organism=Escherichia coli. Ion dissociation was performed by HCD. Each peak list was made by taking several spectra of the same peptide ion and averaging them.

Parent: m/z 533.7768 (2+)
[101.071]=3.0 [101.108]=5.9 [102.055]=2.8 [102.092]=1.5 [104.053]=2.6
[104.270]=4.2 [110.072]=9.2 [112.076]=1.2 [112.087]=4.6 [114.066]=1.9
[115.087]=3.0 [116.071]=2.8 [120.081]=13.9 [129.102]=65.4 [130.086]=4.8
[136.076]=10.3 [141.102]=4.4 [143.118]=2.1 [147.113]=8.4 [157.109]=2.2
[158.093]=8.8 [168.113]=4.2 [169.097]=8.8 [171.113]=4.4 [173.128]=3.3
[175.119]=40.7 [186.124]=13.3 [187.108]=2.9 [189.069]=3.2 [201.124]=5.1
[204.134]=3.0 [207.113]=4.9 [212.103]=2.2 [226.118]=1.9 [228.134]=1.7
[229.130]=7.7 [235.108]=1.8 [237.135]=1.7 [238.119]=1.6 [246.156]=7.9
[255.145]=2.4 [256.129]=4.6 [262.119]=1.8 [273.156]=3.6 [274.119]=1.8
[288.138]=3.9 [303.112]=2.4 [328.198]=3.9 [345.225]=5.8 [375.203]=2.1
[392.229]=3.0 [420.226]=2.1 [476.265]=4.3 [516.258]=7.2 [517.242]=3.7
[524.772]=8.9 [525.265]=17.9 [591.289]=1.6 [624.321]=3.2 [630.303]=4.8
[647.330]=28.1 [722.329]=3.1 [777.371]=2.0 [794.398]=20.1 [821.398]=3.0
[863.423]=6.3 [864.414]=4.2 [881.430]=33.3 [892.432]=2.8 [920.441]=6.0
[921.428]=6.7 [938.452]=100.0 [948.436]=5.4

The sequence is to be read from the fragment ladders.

The precursor, m/z 533.7768 with charge state 2+, has neutral mass 1065.539 Da.

y series | from C-terminus | start H2O + H+ (19.018):
y1 175.119: +156.101 = R
y2 246.156: +71.037 = A
y3 345.225: +99.069 = V
y4 476.265: +131.040 = M
y6 647.330: +171.065 = a gap (could be G + N, in either order)
y7 794.398: +147.068 = F
y8 881.430: +87.032 = S
y9 938.452: +57.022 = G
Step from the final y ion to the whole peptide (MH+): 128.09 = K

b series | from N-terminus | start H+ (1.007):
b2 186.124: +185.117 = a gap (could be G + K, in either order)
b3 273.156: +87.032 = S
b4 420.226: +147.070 = F
b6 591.289: +171.063 = a gap (could be G + N, in either order)
b7 722.329: +131.040 = M
b8 821.398: +99.069 = V
b9 892.432: +71.034 = A
Step from the last b ion to MH+ less water: 156.10 = R

These singly charged ions give only part of the sequence: KGSF[gap 171.063]MVAR.

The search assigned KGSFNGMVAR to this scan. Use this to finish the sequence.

171.063 = NG (calculated 171.064)
Calculated mass 1065.539 Da; observed 1065.539 Da.

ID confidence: secure, 99%
Fragment matches:
  101.108 a1
  104.053 M immonium
  112.087 R-NH3 immonium
  120.081 F immonium
  143.118 internal VA-CO
  157.109 y1-H2O
  158.093 y1-NH3
  168.113 b2-H2O
  169.097 b2-NH3
  171.113 internal VA
  175.119 y1
  186.124 b2
  189.069 internal GM
  207.113 internal SF-CO
  229.130 y2-NH3
  235.108 internal SF
  246.156 y2
  255.145 b3-H2O
  256.129 b3-NH3
  262.119 internal FN
  273.156 b3
  288.138 internal GMV
  303.112 internal NGM
  328.198 y3-NH3
  345.225 y3
  392.229 a4
  420.226 b4
  476.265 y4
  516.258 b5-H2O
  517.242 b5-NH3
  524.772 p-H2O^2
  525.265 p-NH3^2
  591.289 b6
  630.303 y6-NH3
  647.330 y6
  722.329 b7
  777.371 y7-NH3
  794.398 y7
  821.398 b8
  863.423 y8-H2O
  864.414 y8-H2O M+1
  881.430 y8
  892.432 b9
  920.441 y9-H2O
  921.428 y9-NH3
  938.452 y9